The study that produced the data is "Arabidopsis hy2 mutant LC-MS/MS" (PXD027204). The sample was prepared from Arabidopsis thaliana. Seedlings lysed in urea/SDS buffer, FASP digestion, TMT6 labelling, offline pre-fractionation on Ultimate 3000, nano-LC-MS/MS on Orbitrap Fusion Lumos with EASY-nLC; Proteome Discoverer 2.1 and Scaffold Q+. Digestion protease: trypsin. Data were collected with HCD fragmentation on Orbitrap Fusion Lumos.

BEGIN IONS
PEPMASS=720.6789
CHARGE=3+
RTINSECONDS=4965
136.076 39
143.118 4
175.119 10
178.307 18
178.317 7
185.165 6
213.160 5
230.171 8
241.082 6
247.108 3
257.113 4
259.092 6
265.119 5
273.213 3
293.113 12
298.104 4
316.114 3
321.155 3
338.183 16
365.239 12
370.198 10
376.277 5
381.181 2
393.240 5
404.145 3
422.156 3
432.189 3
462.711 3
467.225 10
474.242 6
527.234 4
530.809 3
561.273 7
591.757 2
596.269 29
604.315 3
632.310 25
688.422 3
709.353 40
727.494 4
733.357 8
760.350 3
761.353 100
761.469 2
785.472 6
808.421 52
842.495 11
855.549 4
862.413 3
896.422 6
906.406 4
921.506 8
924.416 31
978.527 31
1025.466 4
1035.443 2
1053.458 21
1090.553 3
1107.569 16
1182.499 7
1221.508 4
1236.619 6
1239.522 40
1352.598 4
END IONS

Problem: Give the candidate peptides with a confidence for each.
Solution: {"[+229.1629]-EDSAEYEEGIVLEEYR": "99%"}

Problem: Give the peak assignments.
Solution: y1 (175.119) | y2 (338.183) | y3 (467.225) | y4 (596.269) | y5 (709.353) | y6 (808.421) | y7 (921.506) | y8 (978.527) | y9 (1107.569) | y10 (1236.619) | b2 (474.242) | b3 (561.273) | b4 (632.310) | b5 (761.353) | b6 (924.416) | b7 (1053.458) | b8 (1182.499) | b9 (1239.522) | b10 (1352.598) | y2-NH3 (321.155) | y9-NH3 (1090.553) | b6-H2O (906.406) | b7-H2O (1035.443) | b9-H2O (1221.508) | a4 (604.315) | a5 (733.357) | a6 (896.422) | a7 (1025.466) | int(IV-CO) (185.165) | int(IV) (213.160) | int(EE-H2O) (241.082) | int(EE) (259.092) | int(EY-CO) (265.119) | int(EY) (293.113) | int(EEG-H2O) (298.104) | int(EEG) (316.114) | int(EYE-H2O) (404.145) | int(EYE) (422.156) | immonium Y (136.076) | tag ion (230.171)

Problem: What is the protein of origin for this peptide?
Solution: GrpE protein homolog (EMB1241, Q9XQC7), residues 264 to 279; number of other genes with the same peptide: 1.

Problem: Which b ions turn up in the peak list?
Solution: b2, b3, b4, b5, b6, b7, b8, b9 and b10.

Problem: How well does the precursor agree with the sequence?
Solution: The theoretical value, m/z 720.6776, yields a relative error of +1.8 ppm.